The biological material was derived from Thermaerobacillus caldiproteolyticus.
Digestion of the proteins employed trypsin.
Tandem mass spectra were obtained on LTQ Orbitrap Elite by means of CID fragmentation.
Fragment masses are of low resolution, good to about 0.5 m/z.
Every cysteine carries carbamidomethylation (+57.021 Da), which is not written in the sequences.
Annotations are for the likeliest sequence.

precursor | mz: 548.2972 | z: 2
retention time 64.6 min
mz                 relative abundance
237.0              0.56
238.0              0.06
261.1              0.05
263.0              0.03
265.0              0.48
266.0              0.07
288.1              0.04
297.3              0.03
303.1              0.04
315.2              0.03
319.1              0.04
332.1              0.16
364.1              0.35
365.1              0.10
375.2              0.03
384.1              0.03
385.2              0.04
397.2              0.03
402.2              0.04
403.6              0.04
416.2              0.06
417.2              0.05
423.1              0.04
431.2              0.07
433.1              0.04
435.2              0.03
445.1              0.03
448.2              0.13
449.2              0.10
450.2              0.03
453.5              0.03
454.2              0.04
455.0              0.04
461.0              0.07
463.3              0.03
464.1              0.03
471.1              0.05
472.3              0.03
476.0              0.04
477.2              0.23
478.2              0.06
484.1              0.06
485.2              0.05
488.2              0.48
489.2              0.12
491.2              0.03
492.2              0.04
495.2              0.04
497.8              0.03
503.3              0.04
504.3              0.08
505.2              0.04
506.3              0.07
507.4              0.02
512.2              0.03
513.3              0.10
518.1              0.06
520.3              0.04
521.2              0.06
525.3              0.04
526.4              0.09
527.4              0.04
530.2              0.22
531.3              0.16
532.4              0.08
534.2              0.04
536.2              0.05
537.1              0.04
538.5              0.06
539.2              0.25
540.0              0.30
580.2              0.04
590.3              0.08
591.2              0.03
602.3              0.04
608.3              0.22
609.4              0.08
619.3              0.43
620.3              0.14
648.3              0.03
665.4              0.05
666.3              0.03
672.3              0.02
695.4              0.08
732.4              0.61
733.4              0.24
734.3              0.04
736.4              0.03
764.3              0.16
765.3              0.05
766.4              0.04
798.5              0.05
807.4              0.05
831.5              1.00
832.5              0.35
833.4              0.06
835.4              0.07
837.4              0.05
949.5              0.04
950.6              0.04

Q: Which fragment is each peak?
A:
261.1	y2 +NK
332.1	y3 +A
431.2	y4 +V
488.2	y5 +G
619.3	y6 +M
732.4	y7 +I
831.5	y8 +V
265.0	b2 +TY
364.1	b3 +V
477.2	b4 +I
608.3	b5 +M
665.4	b6 +G
764.3	b7 +V
835.4	b8 +A
949.5	b9 +N
602.3	y6-NH3
590.3	b5-H2O
237.0	a2
539.2	precursor-H2O^2
365.1	b3+i
478.2	b4+i
489.2	y5+i
591.2	b5-H2O+i
609.4	b5+i
620.3	y6+i
733.4	y7+i
765.3	b7+i
832.5	y8+i

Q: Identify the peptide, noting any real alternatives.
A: {"TYVIMGVANK": 0.99}

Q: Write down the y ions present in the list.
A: y2, y3, y4, y5, y6, y7 and y8.

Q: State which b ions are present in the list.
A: b2, b3, b4, b5, b6, b7, b8 and b9.

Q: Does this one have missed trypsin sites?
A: Missed cleavages: none.

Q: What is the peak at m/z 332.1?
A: The peak at m/z 332.1 comes from y3, that is, the last 3 residues (ANK), charge 1+.